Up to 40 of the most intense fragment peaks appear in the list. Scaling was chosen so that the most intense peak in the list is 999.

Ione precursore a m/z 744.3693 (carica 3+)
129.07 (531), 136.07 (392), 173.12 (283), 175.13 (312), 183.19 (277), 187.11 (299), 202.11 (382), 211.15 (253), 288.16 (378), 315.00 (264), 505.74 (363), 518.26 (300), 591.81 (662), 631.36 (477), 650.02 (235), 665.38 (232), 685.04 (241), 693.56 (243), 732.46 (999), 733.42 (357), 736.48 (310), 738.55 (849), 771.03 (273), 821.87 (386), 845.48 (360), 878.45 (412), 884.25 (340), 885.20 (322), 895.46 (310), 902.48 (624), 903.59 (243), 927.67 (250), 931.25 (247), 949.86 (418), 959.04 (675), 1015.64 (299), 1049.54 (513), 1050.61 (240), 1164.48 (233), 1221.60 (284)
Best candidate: NSLKEAN[Deamidated]HDGDFGITLTELR (strong)
Modifications: deamidation on N7; Formula: C95H151N27O35; Precursor mass error: -0.2 ppm; Share of listed intensity explained: 63%; Cleavages seen: 11 of 19; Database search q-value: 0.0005; Protein: Plasma membrane calcium-transporting ATPase 1 (Atp2b1, G5E829)
Fragment annotation:
732.46  y6
738.55  precursor-H2O+++
959.04  y17++
591.81  b11++
902.48  y8
1049.54  y9
631.36  y5
202.11  b2
288.16  y2
505.74  b9++
845.48  y7
733.42  y6 13C
175.13  y1
518.26  y4
1015.64  y18++
1221.60  y11
315.00  b3
693.56  b13++
903.59  y8 13C
685.04  b13-H2O++
1050.61  y9 13C
1164.48  b11-H2O or y10
665.38  b12++

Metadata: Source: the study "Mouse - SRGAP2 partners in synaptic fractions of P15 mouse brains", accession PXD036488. Taxon: Mus musculus. Conditions of this sample: strain: Swiss; material: brain synaptic membrane fraction; time: postnatal day 15; extract: co-immunoprecipitation, on-bead tryptic digest. Proteolysis: trypsin. Instrument = Orbitrap Fusion; fragmentation = HCD. Expect fragment mass errors of up to 0.5 m/z.